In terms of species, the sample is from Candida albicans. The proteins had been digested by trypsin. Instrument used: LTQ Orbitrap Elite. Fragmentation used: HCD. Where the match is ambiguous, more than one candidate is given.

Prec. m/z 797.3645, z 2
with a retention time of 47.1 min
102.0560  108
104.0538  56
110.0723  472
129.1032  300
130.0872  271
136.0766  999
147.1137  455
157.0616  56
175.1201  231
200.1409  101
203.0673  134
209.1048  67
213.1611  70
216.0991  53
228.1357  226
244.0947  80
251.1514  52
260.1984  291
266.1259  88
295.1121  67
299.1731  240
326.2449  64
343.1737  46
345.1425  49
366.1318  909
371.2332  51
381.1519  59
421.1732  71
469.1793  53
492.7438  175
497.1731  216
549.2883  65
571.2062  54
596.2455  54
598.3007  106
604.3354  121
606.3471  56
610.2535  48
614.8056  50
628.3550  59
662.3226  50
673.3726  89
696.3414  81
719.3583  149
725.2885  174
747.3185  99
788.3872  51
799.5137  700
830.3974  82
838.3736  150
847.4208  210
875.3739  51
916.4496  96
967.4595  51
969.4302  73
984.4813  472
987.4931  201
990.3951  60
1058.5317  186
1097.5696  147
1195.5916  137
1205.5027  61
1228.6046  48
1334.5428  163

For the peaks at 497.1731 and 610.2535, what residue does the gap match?
Measured gap 113.0804 versus residue mass 113.0841: a match to leucine or isoleucine (L/I).

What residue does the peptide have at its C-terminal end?
K = lysine.

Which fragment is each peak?
102.0560 is immonium E; 104.0538 is immonium M; 110.0723 is immonium H; 129.1032 is y1-18; 130.0872 is y1-17; 136.0766 is immonium Y; 147.1137 is y1; 203.0673 is b2; 216.0991 is internal TN; 244.0947 is internal QD; 251.1514 is internal IH; 260.1984 is y2; 266.1259 is internal HQ; 295.1121 is internal YM; 345.1425 is internal QDT; 366.1318 is b3; 371.2332 is y3-18; 381.1519 is internal HQD; 469.1793 is a4; 492.7438 is y8^2; 497.1731 is b4; 549.2883 is y9^2; 604.3354 is y5; 610.2535 is b5; 614.8056 is y10^2; 696.3414 is y11^2; 719.3583 is y6; 747.3185 is b6; 830.3974 is y7-17; 847.4208 is y7; 875.3739 is b7; 967.4595 is y8-17; 984.4813 is y8; 990.3951 is b8; 1097.5696 is y9; 1205.5027 is b10; 1228.6046 is y10; 1334.5428 is b11

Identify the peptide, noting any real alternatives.
SDYMIHQDTNEIK
Est. probability: 90%

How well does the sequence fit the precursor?
Compared with the calculated m/z (797.3643), the error amounts to +0.2 ppm.

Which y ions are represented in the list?
y1, y2, y5, y6, y7, y8, y9, y10 and y11.